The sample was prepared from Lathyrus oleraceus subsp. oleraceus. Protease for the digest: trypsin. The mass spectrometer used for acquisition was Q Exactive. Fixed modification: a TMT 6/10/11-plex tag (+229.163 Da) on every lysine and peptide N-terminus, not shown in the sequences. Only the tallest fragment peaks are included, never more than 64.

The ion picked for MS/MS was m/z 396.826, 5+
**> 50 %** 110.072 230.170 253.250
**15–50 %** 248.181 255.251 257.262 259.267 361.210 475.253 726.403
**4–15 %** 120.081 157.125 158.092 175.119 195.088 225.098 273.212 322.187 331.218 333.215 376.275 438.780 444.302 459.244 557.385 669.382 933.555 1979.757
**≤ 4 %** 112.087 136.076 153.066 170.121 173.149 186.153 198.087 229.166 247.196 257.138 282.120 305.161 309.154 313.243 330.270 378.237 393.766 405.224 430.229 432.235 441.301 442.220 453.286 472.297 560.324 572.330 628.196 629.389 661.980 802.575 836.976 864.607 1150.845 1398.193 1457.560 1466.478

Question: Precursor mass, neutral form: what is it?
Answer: A neutral mass of 1979.094 Da follows from (m/z − 1.00728) × 5.

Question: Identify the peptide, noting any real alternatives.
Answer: MNTKPSHGPIHFR, 0.99

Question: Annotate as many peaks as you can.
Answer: {"Imm-H": 110.072, "Imm-R-NH3": 112.087, "Imm-F": 120.081, "y1-NH3": 158.092, "y1": 175.119, "intact tag": 230.170, "int(SHG)": 282.120, "y2-NH3": 305.161, "y2": 322.187, "a1": 333.215, "b1": 361.210, "int(HGPI)": 405.224, "y7 2+": 432.235, "y3-NH3": 442.220, "y3": 459.244, "b2": 475.253, "y4": 572.330, "y5": 669.382, "y6": 726.403, "b4": 933.555}

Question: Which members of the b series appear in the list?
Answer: b1, b2 and b4.